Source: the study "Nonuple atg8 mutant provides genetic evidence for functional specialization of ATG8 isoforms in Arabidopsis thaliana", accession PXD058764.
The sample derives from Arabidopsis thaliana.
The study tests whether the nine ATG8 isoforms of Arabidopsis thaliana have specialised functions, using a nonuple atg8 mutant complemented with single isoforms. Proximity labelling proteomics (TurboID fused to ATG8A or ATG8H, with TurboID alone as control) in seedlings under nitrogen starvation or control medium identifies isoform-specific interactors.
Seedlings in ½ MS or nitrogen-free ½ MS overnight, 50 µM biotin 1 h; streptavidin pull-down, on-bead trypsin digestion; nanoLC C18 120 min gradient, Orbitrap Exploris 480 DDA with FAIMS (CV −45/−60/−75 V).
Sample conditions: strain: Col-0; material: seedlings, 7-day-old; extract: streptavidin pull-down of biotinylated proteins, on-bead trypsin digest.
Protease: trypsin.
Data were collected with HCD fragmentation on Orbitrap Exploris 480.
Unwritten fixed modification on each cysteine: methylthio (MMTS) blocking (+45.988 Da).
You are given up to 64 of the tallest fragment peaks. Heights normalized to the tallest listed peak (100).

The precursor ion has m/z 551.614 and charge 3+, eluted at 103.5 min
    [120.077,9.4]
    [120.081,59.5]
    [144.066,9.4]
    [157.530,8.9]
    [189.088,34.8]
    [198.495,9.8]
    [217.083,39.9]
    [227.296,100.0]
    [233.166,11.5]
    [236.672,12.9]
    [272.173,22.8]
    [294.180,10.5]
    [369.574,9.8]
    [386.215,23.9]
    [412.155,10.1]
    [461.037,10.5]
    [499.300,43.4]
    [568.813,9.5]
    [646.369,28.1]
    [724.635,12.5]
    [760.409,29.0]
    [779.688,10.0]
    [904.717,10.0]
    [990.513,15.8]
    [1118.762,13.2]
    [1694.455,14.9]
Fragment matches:
mz,ion
272.173,y2 +PR
386.215,y3 +N
499.300,y4 +L
646.369,y5 +F
760.409,y6 +N
990.513,y8 +TE
217.083,b2 +SE
189.088,a2
120.081,immonium F
Sequence: SELFSVTENFLNPR
Confidence: 0.99
Mods: none | Chemical formula: C74H113N19O24 | Monoisotopic mass: 1651.8206 Da | Matched intensity: 52% | Cleavages seen: 7 of 13 | Protein match: MATH domain-containing protein (At3g20370, A0A384KW99) | Residues: 227-240 | Organism: Arabidopsis thaliana | Residues the ladder does not order: S1-E2, L3-V6, T7-E8, P13-R14